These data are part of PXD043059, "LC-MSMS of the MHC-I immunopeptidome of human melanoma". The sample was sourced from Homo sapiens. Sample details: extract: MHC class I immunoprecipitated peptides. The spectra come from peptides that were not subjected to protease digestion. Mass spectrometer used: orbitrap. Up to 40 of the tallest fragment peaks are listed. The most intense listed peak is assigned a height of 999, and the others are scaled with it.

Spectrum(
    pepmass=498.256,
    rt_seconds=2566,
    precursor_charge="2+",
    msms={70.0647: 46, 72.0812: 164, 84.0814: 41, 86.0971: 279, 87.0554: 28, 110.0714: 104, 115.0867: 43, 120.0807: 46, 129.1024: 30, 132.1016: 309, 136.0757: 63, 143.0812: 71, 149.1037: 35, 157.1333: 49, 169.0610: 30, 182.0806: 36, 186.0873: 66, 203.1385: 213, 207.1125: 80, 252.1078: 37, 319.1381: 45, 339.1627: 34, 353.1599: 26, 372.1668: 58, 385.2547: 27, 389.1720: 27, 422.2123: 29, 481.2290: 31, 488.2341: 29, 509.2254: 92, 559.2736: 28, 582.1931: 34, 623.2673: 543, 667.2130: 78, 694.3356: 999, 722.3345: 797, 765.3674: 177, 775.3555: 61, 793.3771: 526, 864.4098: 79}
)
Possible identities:
#1 SFHHNVAAL (prob. 0.99)
Chemical formula: C45H66N14O12
Cleavages seen: 6 of 8
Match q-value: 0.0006
Species: Homo sapiens
Interpreted peaks:
722.3345	b6
623.2673	b5
793.3771	b7
132.1016	y1
86.0971	L/I immonium
203.1385	y2
72.0812	V immonium
110.0714	H immonium
509.2254	b4
207.1125	a2
864.4098	b8
143.0812	int. AA
775.3555	b7-H2O
372.1668	b3
120.0807	F immonium
115.0867	int. AA-CO
252.1078	int. HN
481.2290	a4
422.2123	int. HNVA
488.2341	int. HHNV
87.0554	N immonium
353.1599	b6-NH3++